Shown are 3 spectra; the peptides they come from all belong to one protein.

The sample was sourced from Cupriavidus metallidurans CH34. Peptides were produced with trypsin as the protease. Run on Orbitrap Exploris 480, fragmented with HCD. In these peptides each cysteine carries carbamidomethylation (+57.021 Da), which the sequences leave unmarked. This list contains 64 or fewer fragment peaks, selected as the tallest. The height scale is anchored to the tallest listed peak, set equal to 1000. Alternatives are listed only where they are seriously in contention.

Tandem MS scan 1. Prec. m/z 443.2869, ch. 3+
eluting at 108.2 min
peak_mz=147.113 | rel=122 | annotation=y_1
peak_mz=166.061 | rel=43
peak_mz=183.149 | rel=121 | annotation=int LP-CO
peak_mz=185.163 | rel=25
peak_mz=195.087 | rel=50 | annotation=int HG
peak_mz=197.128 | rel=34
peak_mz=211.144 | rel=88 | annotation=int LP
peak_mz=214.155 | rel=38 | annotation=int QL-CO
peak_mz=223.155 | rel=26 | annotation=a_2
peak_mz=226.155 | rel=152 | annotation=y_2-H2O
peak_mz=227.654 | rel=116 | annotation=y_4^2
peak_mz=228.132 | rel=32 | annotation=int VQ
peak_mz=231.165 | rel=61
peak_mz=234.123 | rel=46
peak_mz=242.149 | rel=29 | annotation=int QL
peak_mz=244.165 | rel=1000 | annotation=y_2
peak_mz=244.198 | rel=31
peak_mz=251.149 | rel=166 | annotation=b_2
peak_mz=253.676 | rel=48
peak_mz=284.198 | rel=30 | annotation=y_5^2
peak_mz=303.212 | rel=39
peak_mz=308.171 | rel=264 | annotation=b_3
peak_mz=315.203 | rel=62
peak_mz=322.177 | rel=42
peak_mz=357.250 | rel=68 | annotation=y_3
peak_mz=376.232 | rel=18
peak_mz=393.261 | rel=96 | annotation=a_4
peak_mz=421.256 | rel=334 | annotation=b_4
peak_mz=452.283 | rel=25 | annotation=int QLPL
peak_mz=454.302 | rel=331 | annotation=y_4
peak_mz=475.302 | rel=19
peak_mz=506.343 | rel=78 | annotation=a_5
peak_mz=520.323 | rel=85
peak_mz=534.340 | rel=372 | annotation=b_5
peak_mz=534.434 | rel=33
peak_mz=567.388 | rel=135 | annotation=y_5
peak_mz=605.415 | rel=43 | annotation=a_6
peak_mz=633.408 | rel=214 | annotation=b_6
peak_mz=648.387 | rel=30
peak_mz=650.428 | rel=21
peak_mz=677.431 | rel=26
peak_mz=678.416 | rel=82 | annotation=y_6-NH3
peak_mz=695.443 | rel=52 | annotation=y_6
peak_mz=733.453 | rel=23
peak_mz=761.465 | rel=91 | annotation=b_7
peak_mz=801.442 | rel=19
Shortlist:
  IHGILVQLPLPK (99%)

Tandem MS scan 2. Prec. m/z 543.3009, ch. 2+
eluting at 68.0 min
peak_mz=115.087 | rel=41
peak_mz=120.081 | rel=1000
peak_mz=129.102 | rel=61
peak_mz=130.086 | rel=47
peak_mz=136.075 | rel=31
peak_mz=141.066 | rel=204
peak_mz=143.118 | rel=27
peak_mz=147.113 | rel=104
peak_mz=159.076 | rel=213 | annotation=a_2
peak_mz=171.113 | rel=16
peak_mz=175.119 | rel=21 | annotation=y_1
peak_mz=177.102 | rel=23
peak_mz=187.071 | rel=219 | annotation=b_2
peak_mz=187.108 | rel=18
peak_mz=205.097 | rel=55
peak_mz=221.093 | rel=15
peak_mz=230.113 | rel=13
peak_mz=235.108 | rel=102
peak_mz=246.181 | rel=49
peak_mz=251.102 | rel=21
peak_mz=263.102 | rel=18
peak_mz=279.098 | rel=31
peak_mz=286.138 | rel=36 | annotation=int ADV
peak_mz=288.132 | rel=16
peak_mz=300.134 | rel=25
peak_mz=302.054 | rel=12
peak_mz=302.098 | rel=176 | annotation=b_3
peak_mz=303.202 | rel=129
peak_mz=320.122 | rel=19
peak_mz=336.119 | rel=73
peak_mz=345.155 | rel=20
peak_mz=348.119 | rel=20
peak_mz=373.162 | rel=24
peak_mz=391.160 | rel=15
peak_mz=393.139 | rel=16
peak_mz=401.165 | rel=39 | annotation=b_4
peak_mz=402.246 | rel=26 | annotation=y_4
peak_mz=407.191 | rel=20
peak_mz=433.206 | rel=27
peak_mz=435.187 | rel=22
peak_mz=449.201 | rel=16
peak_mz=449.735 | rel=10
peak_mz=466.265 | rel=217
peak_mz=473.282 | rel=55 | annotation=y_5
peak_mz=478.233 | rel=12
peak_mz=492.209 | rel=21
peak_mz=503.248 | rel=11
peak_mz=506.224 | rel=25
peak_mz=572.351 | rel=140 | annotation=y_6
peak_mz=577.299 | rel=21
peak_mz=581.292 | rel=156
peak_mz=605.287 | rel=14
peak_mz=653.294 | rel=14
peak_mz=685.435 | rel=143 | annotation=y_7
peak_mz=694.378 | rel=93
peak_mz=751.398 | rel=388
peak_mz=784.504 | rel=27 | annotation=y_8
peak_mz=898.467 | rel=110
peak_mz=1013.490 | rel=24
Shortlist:
  DADVIVAAVGR (99%)
Probable second peptide in the scan: ADFGIDYGVK, charge 2, m/z 542.77; its peaks: 147.113 (y_1) | 246.181 (y_2) | 303.202 (y_3) | 391.160 (b_4) | 466.265 (y_4) | 581.292 (y_5) | 694.378 (y_6) | 751.398 (y_7) | 898.467 (y_8) | 1013.490 (y_9)

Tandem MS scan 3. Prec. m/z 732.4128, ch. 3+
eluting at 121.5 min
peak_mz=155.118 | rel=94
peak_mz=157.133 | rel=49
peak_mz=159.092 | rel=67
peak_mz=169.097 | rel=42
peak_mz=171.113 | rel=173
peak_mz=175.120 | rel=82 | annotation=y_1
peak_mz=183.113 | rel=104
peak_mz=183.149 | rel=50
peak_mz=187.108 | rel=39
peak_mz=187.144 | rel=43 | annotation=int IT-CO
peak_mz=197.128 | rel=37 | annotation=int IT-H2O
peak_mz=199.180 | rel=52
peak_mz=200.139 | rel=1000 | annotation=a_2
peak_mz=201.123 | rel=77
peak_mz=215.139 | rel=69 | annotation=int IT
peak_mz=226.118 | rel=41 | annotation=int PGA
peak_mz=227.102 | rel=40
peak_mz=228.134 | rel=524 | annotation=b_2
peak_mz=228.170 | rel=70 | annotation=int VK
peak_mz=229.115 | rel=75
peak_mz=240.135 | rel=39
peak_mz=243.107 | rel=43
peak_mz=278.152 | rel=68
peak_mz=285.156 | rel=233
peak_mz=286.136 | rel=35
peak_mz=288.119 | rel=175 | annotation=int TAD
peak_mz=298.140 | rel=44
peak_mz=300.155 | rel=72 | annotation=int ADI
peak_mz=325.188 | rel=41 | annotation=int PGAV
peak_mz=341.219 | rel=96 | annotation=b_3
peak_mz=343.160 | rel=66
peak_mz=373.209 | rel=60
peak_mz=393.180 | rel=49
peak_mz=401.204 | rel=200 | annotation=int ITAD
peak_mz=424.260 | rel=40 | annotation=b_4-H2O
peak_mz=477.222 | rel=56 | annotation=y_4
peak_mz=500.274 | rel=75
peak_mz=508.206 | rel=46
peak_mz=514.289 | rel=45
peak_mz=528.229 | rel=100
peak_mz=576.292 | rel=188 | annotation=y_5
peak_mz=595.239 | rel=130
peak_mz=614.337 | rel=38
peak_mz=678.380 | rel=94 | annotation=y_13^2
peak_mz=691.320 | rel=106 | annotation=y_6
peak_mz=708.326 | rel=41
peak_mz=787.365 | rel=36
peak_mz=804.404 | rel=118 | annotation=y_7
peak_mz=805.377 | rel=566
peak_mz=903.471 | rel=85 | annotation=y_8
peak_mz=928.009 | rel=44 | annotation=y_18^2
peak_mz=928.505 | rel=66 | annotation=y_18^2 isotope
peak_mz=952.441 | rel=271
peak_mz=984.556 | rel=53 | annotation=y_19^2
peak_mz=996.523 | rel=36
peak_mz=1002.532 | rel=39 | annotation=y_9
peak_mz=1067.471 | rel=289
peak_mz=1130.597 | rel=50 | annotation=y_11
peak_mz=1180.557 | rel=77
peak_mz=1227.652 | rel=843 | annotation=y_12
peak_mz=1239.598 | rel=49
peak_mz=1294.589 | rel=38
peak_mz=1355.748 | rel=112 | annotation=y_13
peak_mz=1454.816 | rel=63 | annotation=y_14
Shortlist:
  NIITADIVKPGAVVIDVGMNR (99%)
Probable second peptide in the scan: GLNLDFPLSDDMK, charge 2, m/z 732.86; its peaks: 171.113 (b_2) | 278.152 (y_2) | 285.156 (b_3) | 393.180 (y_3) | 508.206 (y_4) | 595.239 (y_5) | 708.326 (y_6) | 805.377 (y_7) | 952.441 (y_8) | 1067.471 (y_9) | 1180.557 (y_10)

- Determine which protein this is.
  Bifunctional protein FolD (folD, Q1LP48).

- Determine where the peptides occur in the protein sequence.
  IHGILVQLPLPK (91-102), DADVIVAAVGR (201-211), NIITADIVKPGAVVIDVGMNR (213-233).

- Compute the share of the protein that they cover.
  Coverage: 44 of 285 residues, 15%.